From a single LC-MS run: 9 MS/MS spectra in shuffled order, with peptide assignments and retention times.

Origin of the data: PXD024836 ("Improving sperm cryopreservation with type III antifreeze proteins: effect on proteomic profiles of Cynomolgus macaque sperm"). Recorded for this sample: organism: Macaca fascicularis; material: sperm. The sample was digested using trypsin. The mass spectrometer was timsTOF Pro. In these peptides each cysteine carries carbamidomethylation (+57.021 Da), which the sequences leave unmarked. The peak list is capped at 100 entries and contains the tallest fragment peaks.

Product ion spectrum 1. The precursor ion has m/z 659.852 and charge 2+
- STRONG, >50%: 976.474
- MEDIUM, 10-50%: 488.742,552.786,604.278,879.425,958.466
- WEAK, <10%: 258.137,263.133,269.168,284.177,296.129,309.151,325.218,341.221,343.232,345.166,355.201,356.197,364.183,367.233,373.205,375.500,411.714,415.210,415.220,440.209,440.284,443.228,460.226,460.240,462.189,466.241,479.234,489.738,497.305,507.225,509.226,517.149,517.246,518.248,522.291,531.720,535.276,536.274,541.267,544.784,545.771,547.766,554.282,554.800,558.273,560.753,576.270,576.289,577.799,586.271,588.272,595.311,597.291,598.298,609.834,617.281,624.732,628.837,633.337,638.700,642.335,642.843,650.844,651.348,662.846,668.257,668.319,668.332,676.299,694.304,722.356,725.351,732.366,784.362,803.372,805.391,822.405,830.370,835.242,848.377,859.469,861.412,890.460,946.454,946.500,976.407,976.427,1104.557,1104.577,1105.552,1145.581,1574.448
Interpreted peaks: 373.205 (y3) | 460.240 (y4) | 597.291 (y5) | 668.332 (y6) | 725.351 (y7) | 822.405 (y8) | 411.714 (y8(2+)) | 879.425 (y9) | 440.209 (y9(2+)) | 976.474 (y10) | 488.742 (y10(2+)) | 1104.577 (y11) | 552.786 (y11(2+)) | 343.232 (b3) | 440.284 (b4) | 497.305 (b5) | 859.469 (b9) | 946.500 (b10) | 522.291 (b11(2+)) | 355.201 (y3-18) | 805.391 (y8-17) | 861.412 (y9-18) | 958.466 (y10-18) | 325.218 (b3-18) | 577.799 (b12-18(2+)) | 650.844 (p-18(2+)) | 651.348 (p-17(2+)) | 309.151 (int PGPG) | 517.246 (int PGPGAH)
Candidates:
  TLKPGPGAHSPEK: near certain
Recorded at 3.6 min

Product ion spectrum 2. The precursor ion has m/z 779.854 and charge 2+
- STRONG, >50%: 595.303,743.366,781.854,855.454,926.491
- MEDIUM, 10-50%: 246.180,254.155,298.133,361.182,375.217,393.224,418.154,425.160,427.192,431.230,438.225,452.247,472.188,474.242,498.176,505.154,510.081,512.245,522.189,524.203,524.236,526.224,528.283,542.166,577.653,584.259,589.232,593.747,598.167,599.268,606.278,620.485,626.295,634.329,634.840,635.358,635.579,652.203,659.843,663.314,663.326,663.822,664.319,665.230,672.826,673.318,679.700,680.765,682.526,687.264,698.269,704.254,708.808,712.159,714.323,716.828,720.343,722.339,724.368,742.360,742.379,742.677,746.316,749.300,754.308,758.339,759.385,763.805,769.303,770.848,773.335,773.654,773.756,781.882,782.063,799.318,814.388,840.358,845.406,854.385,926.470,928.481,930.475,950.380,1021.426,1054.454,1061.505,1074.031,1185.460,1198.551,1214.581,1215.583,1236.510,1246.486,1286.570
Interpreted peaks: 246.180 (y2) | 375.217 (y3) | 595.303 (y5) | 742.379 (y6) | 855.454 (y7) | 926.491 (y8) | 1214.581 (y10) | 722.339 (y12(2+)) | 704.254 (b6) | 1021.426 (b9) | 724.368 (y6-18) | 599.268 (y10-17(2+)) | 663.314 (y11-17(2+)) | 799.318 (b7-18) | 770.848 (p-18(2+))
Candidates:
  DTQCQALFGYEVK: near certain
Recorded at 41.3 min

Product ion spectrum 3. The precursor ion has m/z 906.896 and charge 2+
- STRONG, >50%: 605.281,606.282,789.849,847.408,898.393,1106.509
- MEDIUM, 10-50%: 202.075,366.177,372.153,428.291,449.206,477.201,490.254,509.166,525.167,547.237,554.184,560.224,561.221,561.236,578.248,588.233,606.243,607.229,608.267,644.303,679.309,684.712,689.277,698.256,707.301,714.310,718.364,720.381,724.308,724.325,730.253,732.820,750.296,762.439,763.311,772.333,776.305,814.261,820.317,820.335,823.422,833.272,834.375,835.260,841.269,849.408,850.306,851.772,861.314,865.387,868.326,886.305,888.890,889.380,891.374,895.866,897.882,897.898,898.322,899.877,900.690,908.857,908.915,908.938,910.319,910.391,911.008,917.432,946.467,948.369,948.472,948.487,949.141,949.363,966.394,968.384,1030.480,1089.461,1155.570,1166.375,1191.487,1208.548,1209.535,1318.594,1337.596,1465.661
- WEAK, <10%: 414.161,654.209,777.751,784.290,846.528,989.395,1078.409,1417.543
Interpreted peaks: 490.254 (y4) | 605.281 (y5) | 718.364 (y6) | 847.408 (y7) | 946.467 (y8) | 1106.509 (y9) | 732.820 (y12(2+)) | 789.849 (y13(2+)) | 477.201 (b4) | 606.243 (b5) | 707.301 (b6) | 966.394 (b8) | 1208.548 (b10) | 1089.461 (y9-17) | 1318.594 (y11-18) | 724.325 (y12-17(2+)) | 588.233 (b5-18) | 689.277 (b6-18) | 850.306 (b7-17) | 948.369 (b8-18) | 949.363 (b8-17) | 1078.409 (b9-17) | 1191.487 (b10-17) | 578.248 (a5) | 897.898 (p-18(2+)) | 898.393 (p-17(2+))
Candidates:
  FSNQETCVEIDESVR: near certain
Recorded at 28.7 min

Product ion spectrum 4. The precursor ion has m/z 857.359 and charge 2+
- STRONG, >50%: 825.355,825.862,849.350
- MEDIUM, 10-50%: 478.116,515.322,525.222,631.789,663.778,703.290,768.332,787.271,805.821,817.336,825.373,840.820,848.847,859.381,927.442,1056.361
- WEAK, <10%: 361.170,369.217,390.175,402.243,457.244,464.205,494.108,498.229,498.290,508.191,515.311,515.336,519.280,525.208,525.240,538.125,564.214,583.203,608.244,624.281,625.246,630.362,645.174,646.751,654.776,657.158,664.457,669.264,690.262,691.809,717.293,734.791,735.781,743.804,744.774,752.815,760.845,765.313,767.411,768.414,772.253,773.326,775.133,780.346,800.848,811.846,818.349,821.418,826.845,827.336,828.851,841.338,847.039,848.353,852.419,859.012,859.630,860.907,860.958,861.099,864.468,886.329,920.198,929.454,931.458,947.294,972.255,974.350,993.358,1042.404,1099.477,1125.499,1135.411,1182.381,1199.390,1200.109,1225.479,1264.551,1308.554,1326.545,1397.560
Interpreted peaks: 402.243 (y3) | 515.336 (y4) | 630.362 (y5) | 767.411 (y6) | 927.442 (y7) | 1326.545 (y10) | 663.778 (y10(2+)) | 743.804 (y11(2+)) | 525.222 (b4) | 787.271 (b6) | 947.294 (b7) | 1199.390 (b9) | 1125.499 (y9-64) | 1308.554 (y10-18) | 631.789 (y10-64(2+)) | 654.776 (y10-18(2+)) | 734.791 (y11-18(2+)) | 508.191 (b4-17) | 1182.381 (b9-17) | 848.353 (p-18(2+)) | 848.847 (p-17(2+)) | 849.350 (p-17(2+) iso1)
Candidates:
  NLCHM(+15.99)DCHDLLNR: near certain
Recorded at 9.9 min

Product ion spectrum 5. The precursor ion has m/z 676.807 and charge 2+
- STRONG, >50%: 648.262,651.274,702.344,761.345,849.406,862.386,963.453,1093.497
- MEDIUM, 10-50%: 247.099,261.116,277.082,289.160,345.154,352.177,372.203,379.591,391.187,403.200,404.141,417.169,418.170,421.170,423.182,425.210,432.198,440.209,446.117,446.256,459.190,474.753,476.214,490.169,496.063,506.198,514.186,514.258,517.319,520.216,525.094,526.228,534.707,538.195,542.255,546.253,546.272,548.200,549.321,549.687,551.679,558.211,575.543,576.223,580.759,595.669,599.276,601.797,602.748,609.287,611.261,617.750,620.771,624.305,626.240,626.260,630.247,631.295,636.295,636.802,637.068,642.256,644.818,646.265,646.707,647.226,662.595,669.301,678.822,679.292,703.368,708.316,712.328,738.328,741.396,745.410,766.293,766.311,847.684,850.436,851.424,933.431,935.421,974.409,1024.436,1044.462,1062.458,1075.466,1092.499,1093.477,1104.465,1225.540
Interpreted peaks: 289.160 (y2) | 546.253 (y4) | 702.344 (y6) | 849.406 (y7) | 425.210 (y7(2+)) | 963.453 (y8) | 1092.499 (y9) | 651.274 (b5) | 935.421 (b8) | 1075.466 (y9-17) | 611.261 (y10-18(2+)) | 440.209 (b4-64) | 538.195 (int M(+15.99)ENF)
Candidates:
  LM(+15.99)ENFGVQENR: near certain
Recorded at 16.6 min

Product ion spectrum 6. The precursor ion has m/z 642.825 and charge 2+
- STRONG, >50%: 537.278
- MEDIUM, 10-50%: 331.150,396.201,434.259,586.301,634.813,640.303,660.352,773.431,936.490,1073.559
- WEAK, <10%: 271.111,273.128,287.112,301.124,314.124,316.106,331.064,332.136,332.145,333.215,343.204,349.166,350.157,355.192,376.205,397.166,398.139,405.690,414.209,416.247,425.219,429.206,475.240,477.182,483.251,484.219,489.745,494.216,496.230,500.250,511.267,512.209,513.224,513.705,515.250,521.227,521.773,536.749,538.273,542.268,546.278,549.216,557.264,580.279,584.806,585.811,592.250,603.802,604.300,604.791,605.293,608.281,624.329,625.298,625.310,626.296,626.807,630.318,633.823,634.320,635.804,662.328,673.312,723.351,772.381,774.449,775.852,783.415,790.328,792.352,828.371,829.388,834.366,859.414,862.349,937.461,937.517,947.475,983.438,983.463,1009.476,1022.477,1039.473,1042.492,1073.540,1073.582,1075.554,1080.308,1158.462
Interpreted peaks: 333.215 (y3) | 434.259 (y4) | 660.352 (y6) | 773.431 (y7) | 936.490 (y8) | 1073.559 (y9) | 537.278 (y9(2+)) | 585.811 (y10(2+)) | 349.166 (b3) | 625.310 (b5) | 1039.473 (b9) | 416.247 (y4-18) | 546.278 (y5-17) | 331.150 (b3-18) | 332.136 (b3-17) | 494.216 (b4-18) | 608.281 (b5-17) | 834.366 (b7-17) | 1022.477 (b9-17) | 633.823 (p-18(2+)) | 634.320 (p-17(2+)) | 414.209 (int HYL) | 511.267 (int PHYL)
Candidates:
  NPHYLPETSVK: near certain
Recorded at 11.3 min

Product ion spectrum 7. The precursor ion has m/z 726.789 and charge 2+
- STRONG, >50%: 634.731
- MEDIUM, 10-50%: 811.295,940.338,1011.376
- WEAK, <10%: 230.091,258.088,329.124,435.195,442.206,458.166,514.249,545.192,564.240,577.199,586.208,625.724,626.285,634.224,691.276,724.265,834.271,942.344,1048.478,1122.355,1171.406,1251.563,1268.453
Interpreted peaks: 435.195 (y3) | 564.240 (y4) | 724.265 (y5) | 811.295 (y6) | 940.338 (y7) | 1011.376 (y8) | 1171.406 (y9) | 586.208 (y9(2+)) | 1268.453 (y10) | 634.731 (y10(2+)) | 691.276 (y11(2+)) | 442.206 (b4) | 577.199 (y9-18(2+)) | 625.724 (y10-18(2+)) | 230.091 (int PC-28) | 258.088 (int PC) | 329.124 (int PCA) | 458.166 (int PCAE) | 545.192 (int PCAES)
Candidates:
  ALPCAESCECQK: near certain
Recorded at 7.5 min

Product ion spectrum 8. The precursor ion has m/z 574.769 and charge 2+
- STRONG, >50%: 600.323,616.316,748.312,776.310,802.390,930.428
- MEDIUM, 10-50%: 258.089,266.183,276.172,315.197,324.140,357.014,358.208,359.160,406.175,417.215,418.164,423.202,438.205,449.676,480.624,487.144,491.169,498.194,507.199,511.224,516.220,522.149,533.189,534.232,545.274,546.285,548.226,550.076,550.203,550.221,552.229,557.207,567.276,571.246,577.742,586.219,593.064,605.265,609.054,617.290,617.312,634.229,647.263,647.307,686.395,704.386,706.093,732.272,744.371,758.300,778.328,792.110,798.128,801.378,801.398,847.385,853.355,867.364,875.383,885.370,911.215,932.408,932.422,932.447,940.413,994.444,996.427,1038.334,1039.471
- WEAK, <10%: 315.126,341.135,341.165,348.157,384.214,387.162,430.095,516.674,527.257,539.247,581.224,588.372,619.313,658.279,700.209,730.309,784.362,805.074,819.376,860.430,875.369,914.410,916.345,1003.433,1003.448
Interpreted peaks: 417.215 (y4) | 545.274 (y5) | 616.316 (y6) | 744.371 (y7) | 801.398 (y8) | 930.428 (y9) | 539.247 (y10(2+)) | 348.157 (b3) | 784.362 (y8-17) | 387.162 (b4-18)
Candidates:
  AFEGQAQGANR: near certain
Recorded at 5.4 min

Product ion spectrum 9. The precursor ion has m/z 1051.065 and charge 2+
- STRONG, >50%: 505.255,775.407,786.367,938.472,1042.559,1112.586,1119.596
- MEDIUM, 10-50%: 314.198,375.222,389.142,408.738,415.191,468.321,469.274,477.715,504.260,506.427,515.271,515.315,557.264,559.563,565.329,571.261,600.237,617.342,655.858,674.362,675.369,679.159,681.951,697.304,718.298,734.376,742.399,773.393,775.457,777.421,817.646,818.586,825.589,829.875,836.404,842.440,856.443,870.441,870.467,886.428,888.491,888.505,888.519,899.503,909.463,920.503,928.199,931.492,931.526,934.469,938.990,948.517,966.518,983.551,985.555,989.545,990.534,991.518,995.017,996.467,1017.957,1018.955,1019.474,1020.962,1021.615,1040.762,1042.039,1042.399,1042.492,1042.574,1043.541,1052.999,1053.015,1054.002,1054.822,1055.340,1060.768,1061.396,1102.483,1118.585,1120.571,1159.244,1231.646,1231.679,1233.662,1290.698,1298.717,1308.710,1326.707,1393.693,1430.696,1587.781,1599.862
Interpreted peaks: 375.222 (y3) | 504.260 (y4) | 617.342 (y5) | 674.362 (y6) | 775.407 (y7) | 888.505 (y8) | 989.545 (y9) | 1118.585 (y10) | 1231.679 (y11) | 1587.781 (y14) | 742.399 (b7) | 870.467 (b8) | 983.551 (b9) | 1112.586 (b10) | 1326.707 (b12) | 966.518 (b9-17) | 1308.710 (b12-18) | 1298.717 (a12) | 1042.039 (p-18(2+)) | 1042.559 (p-17(2+)) | 1119.596 (y10 iso1)
Candidates:
  ILSLSNNQIETITGLEDLK: near certain
Recorded at 70.3 min